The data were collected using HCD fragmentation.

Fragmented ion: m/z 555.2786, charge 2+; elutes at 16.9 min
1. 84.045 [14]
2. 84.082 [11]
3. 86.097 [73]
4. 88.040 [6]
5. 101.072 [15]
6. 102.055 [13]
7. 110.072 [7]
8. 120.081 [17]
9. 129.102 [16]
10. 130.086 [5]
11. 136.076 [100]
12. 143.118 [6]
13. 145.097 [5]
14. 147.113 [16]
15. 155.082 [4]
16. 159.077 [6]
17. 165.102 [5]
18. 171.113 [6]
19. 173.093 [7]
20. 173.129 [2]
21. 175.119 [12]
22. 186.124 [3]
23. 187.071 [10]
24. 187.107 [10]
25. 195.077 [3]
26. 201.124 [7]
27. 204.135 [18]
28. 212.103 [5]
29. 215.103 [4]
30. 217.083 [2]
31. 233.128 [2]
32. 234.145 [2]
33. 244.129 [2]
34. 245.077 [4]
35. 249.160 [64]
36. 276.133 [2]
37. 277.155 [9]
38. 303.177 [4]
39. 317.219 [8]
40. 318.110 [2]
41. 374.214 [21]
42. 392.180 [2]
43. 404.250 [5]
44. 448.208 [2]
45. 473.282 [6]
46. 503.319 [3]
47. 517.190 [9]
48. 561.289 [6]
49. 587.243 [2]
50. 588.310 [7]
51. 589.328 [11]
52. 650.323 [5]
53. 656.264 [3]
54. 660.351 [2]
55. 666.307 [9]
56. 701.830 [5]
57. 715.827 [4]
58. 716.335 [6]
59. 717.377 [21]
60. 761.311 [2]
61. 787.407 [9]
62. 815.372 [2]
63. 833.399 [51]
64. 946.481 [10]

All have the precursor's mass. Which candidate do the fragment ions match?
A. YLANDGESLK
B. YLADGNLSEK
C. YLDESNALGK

C

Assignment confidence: 99%
Fragment assignments: 84.045 = immonium E-H2O, 84.082 = immonium K-NH3, 86.097 = immonium L/I, 88.040 = immonium D, 102.055 = immonium E, 129.102 = y1-H2O, 130.086 = y1-NH3, 136.076 = immonium Y, 143.118 = int(LG-CO), 147.113 = y1, 171.113 = int(LG), 186.124 = y2-H2O, 187.107 = y2-NH3, 204.135 = y2, 217.083 = int(ES), 245.077 = int(DE), 249.160 = a2, 277.155 = b2, 317.219 = y3, 392.180 = b3, 589.328 = y6, 833.399 = y8, 946.481 = y9